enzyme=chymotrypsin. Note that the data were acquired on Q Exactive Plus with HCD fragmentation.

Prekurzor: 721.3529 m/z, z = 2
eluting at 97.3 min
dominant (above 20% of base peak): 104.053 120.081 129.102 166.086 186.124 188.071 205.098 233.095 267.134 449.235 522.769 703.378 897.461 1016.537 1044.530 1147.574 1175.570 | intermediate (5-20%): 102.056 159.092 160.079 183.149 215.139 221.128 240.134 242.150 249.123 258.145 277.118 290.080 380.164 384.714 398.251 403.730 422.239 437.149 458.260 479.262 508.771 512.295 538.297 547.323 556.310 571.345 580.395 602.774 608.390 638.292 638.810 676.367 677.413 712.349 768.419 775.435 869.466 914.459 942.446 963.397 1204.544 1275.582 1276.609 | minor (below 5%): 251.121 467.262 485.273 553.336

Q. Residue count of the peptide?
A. Residue count: 12.

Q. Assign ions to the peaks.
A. 102.056 = immonium E, 104.053 = immonium M, 120.081 = immonium F, 166.086 = y1, 205.098 = internal MT-CO, 233.095 = internal MT, 242.150 = b3, 249.123 = y2-H2O, 267.134 = y2, 277.118 = internal EF, 290.080 = internal C[Carbamidomethyl]E, 380.164 = y3-H2O, 384.714 = b7²⁺, 398.251 = b4, 437.149 = internal C[Carbamidomethyl]EF, 449.235 = b8²⁺, 522.769 = b9²⁺, 580.395 = a6, 608.390 = b6, 638.810 = b11²⁺, 712.349 = parent-H2O²⁺, 768.419 = b7, 869.466 = a8, 897.461 = b8, 1016.537 = a9, 1044.530 = b9, 1147.574 = a10, 1175.570 = b10, 1276.609 = b11

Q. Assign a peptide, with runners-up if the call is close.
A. AGLRPIC[Carbamidomethyl]EFMTF [confident, 99%]

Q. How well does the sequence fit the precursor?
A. Computed m/z 721.3520, giving +1.3 ppm error.

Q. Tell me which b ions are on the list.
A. b3, b4, b6, b7, b8, b9, b10 and b11.

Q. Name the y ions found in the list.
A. y1 and y2.